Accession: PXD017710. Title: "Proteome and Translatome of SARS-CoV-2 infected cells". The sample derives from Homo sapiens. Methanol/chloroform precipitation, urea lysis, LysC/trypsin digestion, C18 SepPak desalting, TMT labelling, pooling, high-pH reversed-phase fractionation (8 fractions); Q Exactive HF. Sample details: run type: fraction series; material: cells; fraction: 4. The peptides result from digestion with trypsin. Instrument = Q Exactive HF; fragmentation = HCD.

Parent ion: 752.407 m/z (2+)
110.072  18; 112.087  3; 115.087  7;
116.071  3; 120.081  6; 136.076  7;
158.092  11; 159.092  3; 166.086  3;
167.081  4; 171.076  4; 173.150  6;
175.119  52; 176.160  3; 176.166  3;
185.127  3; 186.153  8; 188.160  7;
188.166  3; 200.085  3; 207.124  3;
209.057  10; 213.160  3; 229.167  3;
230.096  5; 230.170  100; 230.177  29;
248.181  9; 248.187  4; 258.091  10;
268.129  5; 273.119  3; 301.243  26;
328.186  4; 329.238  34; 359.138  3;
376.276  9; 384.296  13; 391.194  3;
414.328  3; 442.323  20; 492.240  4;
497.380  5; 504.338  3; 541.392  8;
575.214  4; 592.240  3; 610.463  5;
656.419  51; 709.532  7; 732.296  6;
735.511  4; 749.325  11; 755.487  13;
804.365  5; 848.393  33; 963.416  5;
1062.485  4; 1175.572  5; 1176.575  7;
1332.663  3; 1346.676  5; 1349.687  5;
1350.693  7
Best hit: [TMT6plex]-VLVDVPC[Carbamidomethyl]TTDR (0.99)
Modified residues: a TMT 6/10/11-plex tag on the N-terminus and carbamidomethylation on C7
Formula: C61[13C]4H111N16[15N]O21S
Calculated mass: 1502.7966 Da
Cleavages seen: 8 of 10
From protein: 5-cytosine rRNA methyltransferase NSUN4 (NSUN4, Q96CB9)
Protein's organism: Homo sapiens
Residues whose order the peaks leave open: P6-C7, T9-D10
Peak identities:
m/z 112.087: imm R-NH3
m/z 158.092: y1-NH3
m/z 175.119: y1
m/z 213.160: internal LV
m/z 230.096: internal PC[Carbamidomethyl]-CO
m/z 230.170: tag ion
m/z 258.091: internal PC[Carbamidomethyl]
m/z 273.119: y2-NH3
m/z 301.243: a1
m/z 328.186: internal LVD
m/z 329.238: b1
m/z 359.138: internal PC[Carbamidomethyl]T
m/z 391.194: y3
m/z 414.328: a2
m/z 442.323: b2
m/z 492.240: y4
m/z 541.392: b3
m/z 575.214: internal PC[Carbamidomethyl]TTD
m/z 656.419: b4
m/z 732.296: y6-NH3
m/z 749.325: y6
m/z 755.487: b5
m/z 848.393: y7
m/z 963.416: y8
m/z 1062.485: y9
m/z 1175.572: y10
m/z 1176.575: y10 iso1